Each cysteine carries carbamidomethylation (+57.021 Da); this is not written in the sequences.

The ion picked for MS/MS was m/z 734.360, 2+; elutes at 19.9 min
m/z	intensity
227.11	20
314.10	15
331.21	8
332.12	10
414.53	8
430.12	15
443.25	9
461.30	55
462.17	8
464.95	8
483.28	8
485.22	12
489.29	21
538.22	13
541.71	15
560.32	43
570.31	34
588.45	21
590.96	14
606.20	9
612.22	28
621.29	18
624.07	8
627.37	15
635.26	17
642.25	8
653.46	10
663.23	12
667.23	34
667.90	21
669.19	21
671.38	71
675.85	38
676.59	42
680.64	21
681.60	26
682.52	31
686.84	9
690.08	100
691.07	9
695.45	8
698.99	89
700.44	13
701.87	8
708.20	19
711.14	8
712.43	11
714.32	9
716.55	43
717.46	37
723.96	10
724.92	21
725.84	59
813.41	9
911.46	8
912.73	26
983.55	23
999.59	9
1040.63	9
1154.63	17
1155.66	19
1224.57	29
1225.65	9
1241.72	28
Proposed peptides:
1. SRPQTAAEAAGNSHA [very strong, 99%]
PTMs: none | Elemental formula: C58H94N22O23 | Calculated monoisotopic mass: 1466.6862 Da | Matched intensity: 29% | Cleavages seen: 11 of 14
Labelled peaks: 227.11 [y2 or b2-NH3] | 314.10 [y3] | 414.53 [y9^2] | 483.28 [b10-H2O^2] | 485.22 [y5] | 570.31 [b5] | 627.37 [y7] | 690.08 [b14^2] | 695.45 [b7-NH3] | 712.43 [b7] | 725.84 [p-H2O^2] | 983.55 [b10] | 999.59 [y11] | 1040.63 [b11] | 1154.63 [b12] | 1224.57 [y13] | 1225.65 [y13 M+1] | 1241.72 [b13]

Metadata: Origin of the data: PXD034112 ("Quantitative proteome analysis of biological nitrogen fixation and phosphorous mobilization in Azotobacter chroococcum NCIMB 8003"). Experimental condition: organism: Azotobacter chroococcum; strain: NCIMB 8003; material: cells. Enzyme: trypsin. Instrument: Orbitrap Fusion, CID. Fragment tolerance: 0.5 m/z.